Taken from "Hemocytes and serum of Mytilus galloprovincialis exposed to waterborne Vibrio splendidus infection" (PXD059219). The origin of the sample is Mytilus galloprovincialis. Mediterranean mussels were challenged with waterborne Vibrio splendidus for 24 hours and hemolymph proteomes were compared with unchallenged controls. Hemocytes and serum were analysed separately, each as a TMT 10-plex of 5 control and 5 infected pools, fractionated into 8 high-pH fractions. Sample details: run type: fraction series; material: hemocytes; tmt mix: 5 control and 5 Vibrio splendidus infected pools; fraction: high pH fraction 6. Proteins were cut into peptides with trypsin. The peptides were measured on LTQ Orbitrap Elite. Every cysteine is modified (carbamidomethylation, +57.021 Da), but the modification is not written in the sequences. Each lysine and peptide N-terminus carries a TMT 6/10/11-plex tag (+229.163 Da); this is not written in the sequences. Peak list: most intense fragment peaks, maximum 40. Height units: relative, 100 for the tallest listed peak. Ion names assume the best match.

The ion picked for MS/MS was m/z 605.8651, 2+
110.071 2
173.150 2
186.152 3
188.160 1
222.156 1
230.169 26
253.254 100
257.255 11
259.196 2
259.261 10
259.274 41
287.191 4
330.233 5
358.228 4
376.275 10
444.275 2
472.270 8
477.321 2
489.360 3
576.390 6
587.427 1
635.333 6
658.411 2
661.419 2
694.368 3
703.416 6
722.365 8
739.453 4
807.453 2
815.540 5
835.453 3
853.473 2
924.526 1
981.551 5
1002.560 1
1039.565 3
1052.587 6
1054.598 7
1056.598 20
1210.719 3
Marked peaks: 376.275 is y1, 489.360 is y2, 576.390 is y3, 739.453 is y4, 924.526 is y6, 287.191 is b1, 358.228 is b2, 472.270 is b3, 635.333 is b4, 722.365 is b5, 835.453 is b6, 259.196 is a1, 330.233 is a2, 444.275 is a3, 694.368 is a5, 807.453 is a6, 1210.719 is p, 230.169 is whole tag
Suggested sequence: GANYSLK
Match confidence: near certain
Alternatives: none found
Modified residues: only the fixed ones
Theoretical neutral mass: 1209.7123 Da
Precursor error: +2.7 ppm
Observed mass: 1209.716 Da
Order not shown by the fragments: none